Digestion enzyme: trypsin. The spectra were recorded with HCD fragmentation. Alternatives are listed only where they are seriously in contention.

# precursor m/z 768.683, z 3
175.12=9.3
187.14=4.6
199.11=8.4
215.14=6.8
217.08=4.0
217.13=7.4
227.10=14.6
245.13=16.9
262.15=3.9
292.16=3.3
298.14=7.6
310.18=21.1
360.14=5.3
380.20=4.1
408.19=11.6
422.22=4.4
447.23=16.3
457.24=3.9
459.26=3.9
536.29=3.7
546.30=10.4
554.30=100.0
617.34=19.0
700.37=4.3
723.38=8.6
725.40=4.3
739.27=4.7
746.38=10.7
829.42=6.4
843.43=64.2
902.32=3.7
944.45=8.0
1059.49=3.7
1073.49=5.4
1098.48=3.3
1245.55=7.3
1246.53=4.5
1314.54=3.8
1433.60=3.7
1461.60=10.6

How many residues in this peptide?
21 residues in total.

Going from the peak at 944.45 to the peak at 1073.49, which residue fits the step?
The observed gap, 129.04, agrees with the residue mass of glutamate (E), 129.04.

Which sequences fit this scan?
FPDRLAEDEGDSEPEAVGQSR (prob. 99%)

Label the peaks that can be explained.
y8 (843.43) | y6 (617.34) | b2 (245.13) | y4 (447.23) | EP internal (227.10) | y7 (746.38) | b13 (1461.60) | y5 (546.30) | y1 (175.12) | EP-CO internal (199.11) | b8 (944.45) | PEA internal (298.14) | a2 (217.13) | b11 (1245.55) | b7 (829.42) | b9 (1073.49) | y8++ (422.22) | b6 (700.37) | SE internal (217.08) | y2 (262.15) | b12-H2O (1314.54)